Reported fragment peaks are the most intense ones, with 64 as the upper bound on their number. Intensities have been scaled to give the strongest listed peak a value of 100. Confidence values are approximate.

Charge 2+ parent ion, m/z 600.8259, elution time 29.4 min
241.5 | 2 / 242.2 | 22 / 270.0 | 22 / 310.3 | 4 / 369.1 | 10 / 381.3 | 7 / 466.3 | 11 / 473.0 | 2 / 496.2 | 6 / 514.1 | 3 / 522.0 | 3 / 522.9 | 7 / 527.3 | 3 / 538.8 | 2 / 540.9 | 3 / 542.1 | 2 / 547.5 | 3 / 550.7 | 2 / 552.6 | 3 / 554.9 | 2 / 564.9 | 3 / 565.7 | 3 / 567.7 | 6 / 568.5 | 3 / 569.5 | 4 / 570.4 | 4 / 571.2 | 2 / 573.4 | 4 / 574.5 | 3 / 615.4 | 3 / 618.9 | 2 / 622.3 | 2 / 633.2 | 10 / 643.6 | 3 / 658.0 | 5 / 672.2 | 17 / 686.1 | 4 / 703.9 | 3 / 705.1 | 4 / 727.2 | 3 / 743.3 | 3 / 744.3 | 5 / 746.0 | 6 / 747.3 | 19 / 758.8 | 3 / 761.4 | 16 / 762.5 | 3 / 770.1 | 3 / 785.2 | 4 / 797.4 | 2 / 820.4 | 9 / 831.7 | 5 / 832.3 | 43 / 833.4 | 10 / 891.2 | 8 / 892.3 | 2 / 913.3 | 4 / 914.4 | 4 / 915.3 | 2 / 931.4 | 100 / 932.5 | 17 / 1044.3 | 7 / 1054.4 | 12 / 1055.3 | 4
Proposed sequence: [Carbamidomethyl]-VLVAQHDAYK
Certainty: 0.70
Neutral mass: 1199.637 Da
Fragment matches: 242.2 is a2 | 270.0 is b2 | 369.1 is b3 | 466.3 is y8++ | 496.2 is y4 | 633.2 is y5 | 743.3 is y6-H2O | 744.3 is y6-NH3 | 761.4 is y6 | 762.5 is y6 13C | 820.4 is b7 | 832.3 is y7 | 833.4 is y7 13C | 914.4 is y8-NH3 | 915.3 is y8-NH3 13C | 931.4 is y8 | 932.5 is y8 13C | 1054.4 is b9 | 1055.3 is b9 13C

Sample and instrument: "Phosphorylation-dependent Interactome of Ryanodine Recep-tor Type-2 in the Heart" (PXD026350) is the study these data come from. organism=Mus musculus. Sample details: material: heart ventricle lysate. The peptides come from proteins digested with trypsin. Fragmentation was carried out by CID, with LTQ Orbitrap Discovery as the instrument. Low-resolution MS/MS; allow 0.5 m/z on fragment masses.